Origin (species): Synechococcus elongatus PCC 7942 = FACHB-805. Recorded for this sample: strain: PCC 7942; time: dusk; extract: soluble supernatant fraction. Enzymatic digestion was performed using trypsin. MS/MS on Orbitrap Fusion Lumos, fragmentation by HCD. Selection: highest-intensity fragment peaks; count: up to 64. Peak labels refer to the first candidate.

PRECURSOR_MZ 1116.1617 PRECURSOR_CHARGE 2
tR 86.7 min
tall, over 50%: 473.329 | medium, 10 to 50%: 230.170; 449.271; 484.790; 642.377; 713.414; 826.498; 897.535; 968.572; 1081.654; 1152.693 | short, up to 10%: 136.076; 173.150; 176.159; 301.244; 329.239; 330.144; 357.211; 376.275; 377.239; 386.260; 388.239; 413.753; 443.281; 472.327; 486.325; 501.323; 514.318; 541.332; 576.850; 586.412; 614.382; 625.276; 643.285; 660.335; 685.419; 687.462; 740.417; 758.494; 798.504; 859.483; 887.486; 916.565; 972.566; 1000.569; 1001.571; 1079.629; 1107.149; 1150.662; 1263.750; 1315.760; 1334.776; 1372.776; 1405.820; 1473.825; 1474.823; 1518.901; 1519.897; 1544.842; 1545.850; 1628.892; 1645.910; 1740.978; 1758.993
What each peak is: 136.076 imm Y; 230.170 whole tag; 301.244 a1; 329.239 b1; 376.275 y1; 386.260 b2; 443.281 b3; 473.329 y2; 486.325 a4; 514.318 b4; 586.412 y3; 614.382 a5; 642.377 b5; 685.419 a6; 687.462 y4; 713.414 b6; 758.494 y5; 798.504 a7; 826.498 b7; 897.535 b8; 916.565 y7; 968.572 b9; 1079.629 y8; 1081.654 b10; 1107.149 parent-H2O^2+; 1150.662 y9; 1152.693 b11; 1263.750 y10; 1315.760 b12; 1334.776 y11; 1372.776 b13; 1405.820 y12; 1473.825 b14; 1474.823 b14 M+1; 1518.901 y13; 1519.897 y13 M+1; 1628.892 b16-NH3; 1645.910 b16; 1740.978 b17-H2O; 1758.993 b17
Peptide candidates: {"[TMT6plex]-VGGAQAIAALAYGTATIPK[TMT6plex]": "99%"}
Modifications: a TMT 6/10/11-plex tag on the N-terminus and a TMT 6/10/11-plex tag on K19; Chemical formula: C96[13C]8H173N23[15N]2O28; Precursor error: -0.1 ppm; Matched intensity: 80%; Neutral mass: 2230.309 Da; Order taken from the database: none